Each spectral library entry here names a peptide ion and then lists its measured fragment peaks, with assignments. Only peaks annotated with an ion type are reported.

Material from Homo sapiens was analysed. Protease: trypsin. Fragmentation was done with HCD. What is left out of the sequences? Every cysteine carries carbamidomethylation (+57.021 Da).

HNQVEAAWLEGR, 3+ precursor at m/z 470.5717
110.072	23	Imm-H
158.093	5	y1-NH3
159.092	77	Imm-W
175.120	19	y1
201.124	13	internal-VE-CO
229.119	6	internal-VE
232.141	36	y2
252.111	14	b2
322.165	16	y5-NH3++
330.678	5	y5++
343.172	6	y3-H2O
361.184	61	y3
362.160	15	b3-H2O
380.170	28	b3
474.269	100	y4
479.237	27	b4
608.283	38	b5
660.350	71	y5
679.319	40	b6
722.365	6	a7
731.387	27	y6
750.358	49	b7
802.420	26	y7
Match confidence: 99%

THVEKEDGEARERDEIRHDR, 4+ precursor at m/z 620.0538
175.119	43	y1
211.119	8	a2
239.114	58	b2
338.184	17	b3
348.698	18	y5++
404.214	8	y6-H2O++
413.219	16	y6++
470.732	3	y7++
484.919	11	y11+++
546.941	18	y13+++
594.788	19	y19++++
595.043	19	y19++++ iso1
615.550	78	parent-H2O++++
615.800	100	parent-NH3++++
616.050	88	parent-NH3++++ iso1
670.995	8	y16+++
714.007	28	y17+++
724.358	4	b6
747.032	53	y18+++
768.366	31	b19+++
826.884	13	b14++
839.394	11	b7
891.406	11	b15++
Match confidence: 99%

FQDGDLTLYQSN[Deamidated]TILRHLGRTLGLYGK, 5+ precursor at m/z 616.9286
101.071	10	Imm-Q
120.081	25	Imm-F
129.102	7	y1-H2O
130.085	4	y1-NH3
136.076	100	Imm-Y
147.112	7	y1
204.135	18	y2
276.134	10	b2
288.084	7	internal-DGD
292.129	9	internal-YQ
367.202	6	y3
563.206	17	b5
566.681	11	y15+++
605.021	9	y16+++
634.030	48	y17+++
648.301	6	a6
676.294	11	b6
676.717	37	y18+++
731.075	43	y19+++
759.332	13	b7-H2O
768.770	11	y20+++
777.341	17	b7
802.452	4	y21+++
849.510	12	y15++
872.420	10	b8-H2O
878.486	5	y23+++
907.032	6	y16++
907.526	9	y8
942.033	10	y17-NH3++
950.541	31	y17++
1006.076	11	y18-NH3++
1014.579	14	y18++
Match confidence: 98%

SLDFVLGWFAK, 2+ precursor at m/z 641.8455
120.081	7	Imm-F
129.102	6	y1-H2O
147.114	4	y1
159.092	4	Imm-W
173.128	100	a2
185.166	4	internal-VL-CO
201.123	27	b2
213.159	4	internal-VL
218.151	7	y2
235.108	7	internal-DF-CO
263.103	9	internal-DF
316.151	38	b3
365.219	17	y3
391.178	5	internal-GWF
544.273	5	b5-H2O
551.301	4	y4
608.317	29	y5
721.400	39	y6
820.471	19	y7
967.536	15	y8
1082.562	27	y9
Match confidence: 99%

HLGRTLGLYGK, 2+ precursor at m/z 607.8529
110.071	100	Imm-H
129.102	22	y1-H2O
130.086	15	y1-NH3
136.076	52	Imm-Y
147.112	32	y1
186.124	16	y2-H2O
204.134	85	y2
223.155	51	a2
251.150	49	b2
367.197	51	y3
424.757	33	b8++
464.277	7	b4
506.289	32	b9++
534.800	20	b10++
539.329	13	y10++
598.852	22	parent-H2O++
599.346	41	parent-NH3++
678.408	4	b6
735.430	17	b7
820.516	20	a8
848.509	65	b8
964.555	79	y9
1011.572	41	b9
1068.597	20	b10
1077.639	55	y10
Match confidence: 99%